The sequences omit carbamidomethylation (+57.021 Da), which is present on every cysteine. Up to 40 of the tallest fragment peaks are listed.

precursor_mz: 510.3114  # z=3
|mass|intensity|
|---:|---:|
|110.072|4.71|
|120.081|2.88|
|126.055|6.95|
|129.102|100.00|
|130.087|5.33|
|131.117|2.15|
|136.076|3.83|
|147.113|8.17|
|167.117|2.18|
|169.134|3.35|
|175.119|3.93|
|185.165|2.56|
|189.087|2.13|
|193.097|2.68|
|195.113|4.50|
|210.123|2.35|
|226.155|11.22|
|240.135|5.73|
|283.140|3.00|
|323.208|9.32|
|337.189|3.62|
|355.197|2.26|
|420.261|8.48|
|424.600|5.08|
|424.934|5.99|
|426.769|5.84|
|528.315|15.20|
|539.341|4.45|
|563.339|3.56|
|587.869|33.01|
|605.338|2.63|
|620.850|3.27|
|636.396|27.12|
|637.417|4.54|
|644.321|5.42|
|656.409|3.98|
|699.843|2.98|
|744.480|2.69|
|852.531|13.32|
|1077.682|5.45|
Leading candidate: (+42.01)-SKPPPKPVKPGQVK 0.99
Formula: C71H121N19O18 | Monoisotopic mass: 1527.9137 Da | Mass error: -0.9 ppm | Protein's organism: Homo sapiens | Neutral mass: 1527.912 Da | Order not shown by the fragments: S1-K2, P5-K6, P7-V8, P10-V13
Annotation: 147.113 = y1; 528.315 = y5; 656.409 = y6; 852.531 = y8; 426.769 = y8^2; 1077.682 = y10; 539.341 = y10^2; 587.869 = y11^2; 636.396 = y12^2; 424.600 = y12^3; 355.197 = b3; 129.102 = y1-H2O; 130.087 = y1-NH3; 240.135 = b2-H2O; 337.189 = b3-H2O; 283.140 = PGQ internal; 323.208 = KPP internal; 420.261 = KPPP internal; 424.934 = y12^3 M+1

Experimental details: The sample was obtained from Homo sapiens. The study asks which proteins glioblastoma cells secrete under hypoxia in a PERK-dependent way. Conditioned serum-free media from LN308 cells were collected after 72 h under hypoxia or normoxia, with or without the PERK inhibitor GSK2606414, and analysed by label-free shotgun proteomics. Digestion was done with trypsin. Note that the data were acquired on Q Exactive with HCD fragmentation.